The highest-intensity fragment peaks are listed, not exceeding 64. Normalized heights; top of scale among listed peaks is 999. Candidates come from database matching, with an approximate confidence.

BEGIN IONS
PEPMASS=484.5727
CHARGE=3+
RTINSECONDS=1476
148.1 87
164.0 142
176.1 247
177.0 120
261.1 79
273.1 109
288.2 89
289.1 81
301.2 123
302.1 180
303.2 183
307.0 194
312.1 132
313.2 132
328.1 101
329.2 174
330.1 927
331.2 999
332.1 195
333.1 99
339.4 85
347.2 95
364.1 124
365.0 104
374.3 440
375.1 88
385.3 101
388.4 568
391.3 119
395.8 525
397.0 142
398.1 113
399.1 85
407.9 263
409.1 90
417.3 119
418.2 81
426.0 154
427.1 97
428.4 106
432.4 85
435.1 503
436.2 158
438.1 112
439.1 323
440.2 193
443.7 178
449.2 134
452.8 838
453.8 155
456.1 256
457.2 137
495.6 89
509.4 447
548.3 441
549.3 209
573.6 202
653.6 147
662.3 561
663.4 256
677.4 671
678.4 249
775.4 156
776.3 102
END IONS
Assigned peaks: 435.1 = y3, 548.3 = y4, 677.4 = y5, 395.8 = y6²⁺, 775.4 = b10, 388.4 = b10²⁺, 452.8 = b11²⁺, 509.4 = b12²⁺, 573.6 = b13²⁺, 449.2 = a6, 653.6 = b14²⁺ or y13-H2O²⁺, 662.3 = b9 or y13²⁺, 436.2 = y3 M+1, 549.3 = y4 M+1, 678.4 = y5 M+1
Plausible peptides:
1. GAHPGGGGAIELQC[+57.0215]K, probability 90%
Formula: C60H98N20O20S
Precursor mass error: -1.7 ppm
Bonds covered: 5 of 14
Organism: Trypanosoma cruzi
Precursor neutral mass: 1450.696 Da

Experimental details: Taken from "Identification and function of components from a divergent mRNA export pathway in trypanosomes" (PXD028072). Taxonomy: Trypanosoma cruzi Dm28c. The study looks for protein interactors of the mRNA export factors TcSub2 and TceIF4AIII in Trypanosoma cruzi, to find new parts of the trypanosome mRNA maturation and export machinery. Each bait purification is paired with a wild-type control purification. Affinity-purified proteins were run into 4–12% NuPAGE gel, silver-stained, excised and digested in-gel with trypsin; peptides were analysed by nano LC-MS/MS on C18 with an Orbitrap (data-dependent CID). Sample conditions: strain: Dm28c; treatment: pull-down bait TceIF4AIII. Proteins were digested with trypsin. Instrument: LTQ Orbitrap XL ETD. Fragment m/z values are accurate only to about 0.5.